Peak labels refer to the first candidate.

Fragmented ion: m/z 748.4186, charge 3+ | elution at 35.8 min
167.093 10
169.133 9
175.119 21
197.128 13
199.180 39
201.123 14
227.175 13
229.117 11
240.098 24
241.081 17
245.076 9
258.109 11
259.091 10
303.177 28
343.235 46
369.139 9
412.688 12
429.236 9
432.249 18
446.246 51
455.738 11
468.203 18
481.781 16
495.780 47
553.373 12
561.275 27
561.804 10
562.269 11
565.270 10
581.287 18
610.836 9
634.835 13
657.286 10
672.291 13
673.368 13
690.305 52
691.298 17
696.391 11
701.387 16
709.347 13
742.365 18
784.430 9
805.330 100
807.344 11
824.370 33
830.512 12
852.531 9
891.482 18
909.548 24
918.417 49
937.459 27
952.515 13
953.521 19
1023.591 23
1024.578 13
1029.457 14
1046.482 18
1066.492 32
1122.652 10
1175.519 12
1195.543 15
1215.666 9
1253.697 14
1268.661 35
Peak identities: 343.235 = y3, 553.373 = y5, 852.531 = y8, 909.548 = y9, 1023.591 = y10, 1122.652 = y11, 1253.697 = y12, 227.175 = b2, 891.482 = b7, 446.246 = b7++, 495.780 = b8++, 610.836 = b10++, 199.180 = a2
ID: LLH(+57.02)YLGHVMVNGPTTPIPVK - unlikely; alternatively LLHYLGH(+57.02)VMVNGPTTPIPVK - unlikely

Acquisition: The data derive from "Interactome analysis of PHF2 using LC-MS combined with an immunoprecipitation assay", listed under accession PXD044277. Sample source (organism): Homo sapiens. Enzyme: trypsin. MS2 spectra: HCD, acquired on Q Exactive.